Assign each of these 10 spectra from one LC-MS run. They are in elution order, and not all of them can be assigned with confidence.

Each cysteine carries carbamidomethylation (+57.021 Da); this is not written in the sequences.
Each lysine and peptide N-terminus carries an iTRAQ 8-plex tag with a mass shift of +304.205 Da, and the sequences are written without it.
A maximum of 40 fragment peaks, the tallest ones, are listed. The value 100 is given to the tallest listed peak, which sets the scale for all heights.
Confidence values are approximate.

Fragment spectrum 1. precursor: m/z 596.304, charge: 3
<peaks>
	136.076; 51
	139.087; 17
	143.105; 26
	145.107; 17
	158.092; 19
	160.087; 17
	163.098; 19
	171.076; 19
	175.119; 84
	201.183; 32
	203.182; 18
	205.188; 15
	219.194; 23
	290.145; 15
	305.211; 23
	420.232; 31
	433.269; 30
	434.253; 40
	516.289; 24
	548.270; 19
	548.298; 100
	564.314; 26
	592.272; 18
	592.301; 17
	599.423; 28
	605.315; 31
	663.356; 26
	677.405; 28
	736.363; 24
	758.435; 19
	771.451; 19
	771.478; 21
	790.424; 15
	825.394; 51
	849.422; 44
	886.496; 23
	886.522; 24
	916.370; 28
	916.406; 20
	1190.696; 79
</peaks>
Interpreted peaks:
mz,ion
175.119,y1
916.406,y7
434.253,b1
548.298,b2
758.435,b4
158.092,y1-NH3
305.211,whole tag
Top candidate: ENPLLPEEEEQR
Posterior probability: 0.90
Competing matches: -
Calculated mass: 1785.9052 Da | Observed mass: 1785.890 Da | Stretches of unproven order: P3-L4, P6-Q11

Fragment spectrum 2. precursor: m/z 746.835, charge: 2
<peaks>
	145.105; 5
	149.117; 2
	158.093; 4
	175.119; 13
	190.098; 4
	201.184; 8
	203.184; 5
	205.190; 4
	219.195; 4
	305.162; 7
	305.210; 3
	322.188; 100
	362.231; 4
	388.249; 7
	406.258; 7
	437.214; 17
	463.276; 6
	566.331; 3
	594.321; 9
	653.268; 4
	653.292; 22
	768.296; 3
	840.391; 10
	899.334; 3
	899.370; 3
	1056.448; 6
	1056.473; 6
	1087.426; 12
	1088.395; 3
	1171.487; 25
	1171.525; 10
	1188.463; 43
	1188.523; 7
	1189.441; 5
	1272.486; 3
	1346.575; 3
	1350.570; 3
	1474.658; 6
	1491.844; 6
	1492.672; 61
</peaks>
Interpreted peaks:
mz,ion
175.119,y1
322.188,y2
437.214,y3
653.292,y5
899.370,y7
1087.426,y9
406.258,b1
463.276,b2
594.321,b3
840.391,b5
1056.473,b7
1171.487,b8
158.093,y1-NH3
305.162,y2-NH3
566.331,a3
1492.672,prec
Top candidate: TGMMDTDDFR
Posterior probability: 0.99
Competing matches: -
Calculated mass: 1491.6641 Da | Observed mass: 1491.655 Da | Stretches of unproven order: M4-D5, T6-D7

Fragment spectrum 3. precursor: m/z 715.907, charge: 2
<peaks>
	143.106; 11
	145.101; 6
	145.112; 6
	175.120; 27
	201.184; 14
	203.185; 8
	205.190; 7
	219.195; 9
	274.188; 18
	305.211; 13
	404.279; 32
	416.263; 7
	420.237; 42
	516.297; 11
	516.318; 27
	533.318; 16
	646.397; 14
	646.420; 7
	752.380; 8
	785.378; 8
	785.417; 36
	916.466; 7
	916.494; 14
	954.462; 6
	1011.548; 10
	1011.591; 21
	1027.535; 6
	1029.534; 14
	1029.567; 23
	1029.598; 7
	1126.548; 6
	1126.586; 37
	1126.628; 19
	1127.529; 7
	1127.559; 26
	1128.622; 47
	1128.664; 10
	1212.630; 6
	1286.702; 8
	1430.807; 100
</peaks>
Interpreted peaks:
mz,ion
175.120,y1
785.417,y7
1011.591,y9
420.237,b1
533.318,b2
646.397,b3
1430.807,prec
305.211,whole tag
Top candidate: DLIPAEEALR
Posterior probability: 0.90
Competing matches: -
Calculated mass: 1429.8083 Da | Observed mass: 1429.799 Da | Stretches of unproven order: P4-L9

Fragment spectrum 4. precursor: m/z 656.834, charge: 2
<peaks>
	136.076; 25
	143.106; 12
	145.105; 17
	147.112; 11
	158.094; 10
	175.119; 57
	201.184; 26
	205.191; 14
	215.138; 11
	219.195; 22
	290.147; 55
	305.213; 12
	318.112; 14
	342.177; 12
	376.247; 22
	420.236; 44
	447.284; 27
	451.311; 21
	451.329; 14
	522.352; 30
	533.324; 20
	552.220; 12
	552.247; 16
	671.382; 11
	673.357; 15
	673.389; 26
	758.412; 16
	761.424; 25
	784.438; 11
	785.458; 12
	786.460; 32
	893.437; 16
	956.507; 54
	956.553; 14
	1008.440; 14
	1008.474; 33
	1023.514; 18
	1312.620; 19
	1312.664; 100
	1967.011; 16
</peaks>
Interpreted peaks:
mz,ion
175.119,y1
290.147,y2
552.247,y4
893.437,y7
420.236,b1
533.324,b2
761.424,b4
1023.514,b6
158.094,y1-NH3
1312.664,prec
305.213,whole tag
Top candidate: DLIDFDDR
Posterior probability: 0.99
Competing matches: -
Calculated mass: 1311.6613 Da | Observed mass: 1311.653 Da | Stretches of unproven order: I3-D4, F5-D6

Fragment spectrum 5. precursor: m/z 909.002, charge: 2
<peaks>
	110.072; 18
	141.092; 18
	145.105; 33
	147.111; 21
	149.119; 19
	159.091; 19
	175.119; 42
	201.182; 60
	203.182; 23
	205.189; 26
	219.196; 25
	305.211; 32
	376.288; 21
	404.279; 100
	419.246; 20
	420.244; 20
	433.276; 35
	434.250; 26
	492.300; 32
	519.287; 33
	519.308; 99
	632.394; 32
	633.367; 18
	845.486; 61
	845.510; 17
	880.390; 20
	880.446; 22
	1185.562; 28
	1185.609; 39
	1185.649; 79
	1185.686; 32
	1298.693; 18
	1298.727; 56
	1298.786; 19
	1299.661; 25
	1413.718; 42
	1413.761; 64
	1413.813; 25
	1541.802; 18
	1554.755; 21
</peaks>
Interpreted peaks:
mz,ion
175.119,y1
845.486,y8
1185.609,y11
1298.693,y12
1413.718,y13
404.279,b1
519.308,b2
632.394,b3
376.288,a1
305.211,whole tag
Top candidate: VDLPQDQLTAVTGR
Posterior probability: 0.90
Competing matches: -
Calculated mass: 1815.9997 Da | Observed mass: 1815.989 Da | Stretches of unproven order: P4-D6, Q7-G13

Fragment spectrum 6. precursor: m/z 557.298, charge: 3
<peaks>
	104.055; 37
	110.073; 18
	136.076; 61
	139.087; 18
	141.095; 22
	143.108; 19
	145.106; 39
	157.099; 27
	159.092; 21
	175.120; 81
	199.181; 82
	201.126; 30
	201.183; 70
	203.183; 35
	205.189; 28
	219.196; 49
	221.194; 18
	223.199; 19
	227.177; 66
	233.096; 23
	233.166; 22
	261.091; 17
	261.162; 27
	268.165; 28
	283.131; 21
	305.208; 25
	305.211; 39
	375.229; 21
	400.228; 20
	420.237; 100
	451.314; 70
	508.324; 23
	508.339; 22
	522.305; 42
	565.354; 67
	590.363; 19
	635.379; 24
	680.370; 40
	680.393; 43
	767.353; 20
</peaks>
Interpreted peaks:
mz,ion
175.120,y1
375.229,y3
522.305,y4
635.379,y5
420.237,b1
305.211,whole tag
Top candidate: DLGTESQIFISR
Posterior probability: 0.90
Competing matches: -
Calculated mass: 1668.8990 Da | Observed mass: 1668.872 Da | Stretches of unproven order: L2-Q7, I10-S11

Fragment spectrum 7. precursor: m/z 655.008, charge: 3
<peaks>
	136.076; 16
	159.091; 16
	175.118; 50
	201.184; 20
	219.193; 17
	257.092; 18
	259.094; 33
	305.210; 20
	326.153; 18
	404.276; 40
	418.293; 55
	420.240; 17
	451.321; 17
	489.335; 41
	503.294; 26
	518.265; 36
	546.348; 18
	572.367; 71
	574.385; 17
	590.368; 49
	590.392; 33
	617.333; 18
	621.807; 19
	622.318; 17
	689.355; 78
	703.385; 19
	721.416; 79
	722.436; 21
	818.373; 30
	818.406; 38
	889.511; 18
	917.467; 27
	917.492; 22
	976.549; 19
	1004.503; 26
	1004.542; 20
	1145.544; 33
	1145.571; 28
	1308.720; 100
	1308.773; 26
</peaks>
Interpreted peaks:
mz,ion
175.118,y1
503.294,y5
689.355,y7
818.406,y8
917.467,y9
1145.571,y11
621.807,y12^2+
418.293,b1
489.335,b2
590.392,b3
721.416,b4
572.367,b3-H2O
326.153,int. MPP
305.210,whole tag
Top candidate: LATMPPMVEGEGLASR
Posterior probability: 0.99
Competing matches: -
Calculated mass: 1962.0221 Da | Observed mass: 1962.002 Da | Stretches of unproven order: P6-M7, G10-E11, G12-S15

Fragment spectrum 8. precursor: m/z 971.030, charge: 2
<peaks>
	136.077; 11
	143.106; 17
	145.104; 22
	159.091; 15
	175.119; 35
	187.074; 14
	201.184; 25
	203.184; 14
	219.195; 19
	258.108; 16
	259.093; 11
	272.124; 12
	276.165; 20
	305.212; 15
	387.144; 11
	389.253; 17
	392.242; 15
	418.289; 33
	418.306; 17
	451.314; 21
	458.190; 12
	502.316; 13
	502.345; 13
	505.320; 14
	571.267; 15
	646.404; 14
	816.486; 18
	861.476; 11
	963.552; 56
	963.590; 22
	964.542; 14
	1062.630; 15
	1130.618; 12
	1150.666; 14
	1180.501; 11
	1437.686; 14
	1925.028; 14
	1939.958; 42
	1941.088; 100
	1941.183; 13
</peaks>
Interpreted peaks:
mz,ion
175.119,y1
392.242,b1
505.320,b2
1941.088,prec
305.212,whole tag
Top candidate: SLINSDAGFVTMILR
Posterior probability: 0.60
Competing matches: -
Observed mass: 1940.045 Da

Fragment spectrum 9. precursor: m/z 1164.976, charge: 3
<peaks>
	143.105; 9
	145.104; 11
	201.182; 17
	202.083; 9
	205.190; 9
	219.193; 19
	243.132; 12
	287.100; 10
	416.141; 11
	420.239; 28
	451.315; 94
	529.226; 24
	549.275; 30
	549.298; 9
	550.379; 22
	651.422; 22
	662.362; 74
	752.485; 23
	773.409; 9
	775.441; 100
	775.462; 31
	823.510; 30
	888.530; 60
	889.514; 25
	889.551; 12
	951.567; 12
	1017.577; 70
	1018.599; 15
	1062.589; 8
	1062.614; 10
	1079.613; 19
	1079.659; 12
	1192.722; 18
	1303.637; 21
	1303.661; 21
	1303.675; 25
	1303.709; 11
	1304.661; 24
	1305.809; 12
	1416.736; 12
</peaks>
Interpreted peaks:
mz,ion
451.315,y1
550.379,y2
651.422,y3
752.485,y4
823.510,y5
951.567,y6
1079.613,y7
1192.722,y8
1305.809,y9
420.239,b1
549.275,b2
662.362,b3
775.441,b4
888.530,b5
1017.577,b6
1303.675,b9
1416.736,b10
1062.614,y7-NH3
202.083,int. SN
243.132,int. EL
287.100,int. GND
416.141,int. EGND
Top candidate: DELILEGNDIELVSNSAALIQQATTVK
Posterior probability: 0.99
Competing matches: -
Calculated mass: 3491.9184 Da | Observed mass: 3491.906 Da | Stretches of unproven order: G7-D9, E11-A18

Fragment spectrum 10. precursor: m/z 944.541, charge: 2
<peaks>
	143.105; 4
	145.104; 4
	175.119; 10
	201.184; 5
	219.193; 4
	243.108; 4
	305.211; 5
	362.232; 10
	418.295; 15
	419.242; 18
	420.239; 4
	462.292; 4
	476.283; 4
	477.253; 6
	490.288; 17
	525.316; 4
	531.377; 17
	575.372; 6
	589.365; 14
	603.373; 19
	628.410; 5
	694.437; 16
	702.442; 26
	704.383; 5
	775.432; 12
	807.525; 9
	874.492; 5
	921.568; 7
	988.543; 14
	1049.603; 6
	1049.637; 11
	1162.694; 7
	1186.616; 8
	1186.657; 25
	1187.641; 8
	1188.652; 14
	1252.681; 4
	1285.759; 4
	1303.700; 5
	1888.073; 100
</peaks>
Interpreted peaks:
mz,ion
175.119,y1
419.242,y3
1186.657,y10
362.232,b1
490.288,b2
603.373,b3
702.442,b4
462.292,a2
575.372,a3
1888.073,prec
305.211,whole tag
Top candidate: GQLVPLETVLDMLR
Posterior probability: 0.90
Competing matches: -
Calculated mass: 1887.0806 Da | Observed mass: 1887.067 Da | Stretches of unproven order: P5-D11, M12-L13

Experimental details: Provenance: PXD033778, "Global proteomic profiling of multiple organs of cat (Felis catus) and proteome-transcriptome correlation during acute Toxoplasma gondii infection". Organism of origin: Felis catus. Sample details: time: 7 days post-infection. Peptides were produced with trypsin as the protease. Acquired on TripleTOF 5600.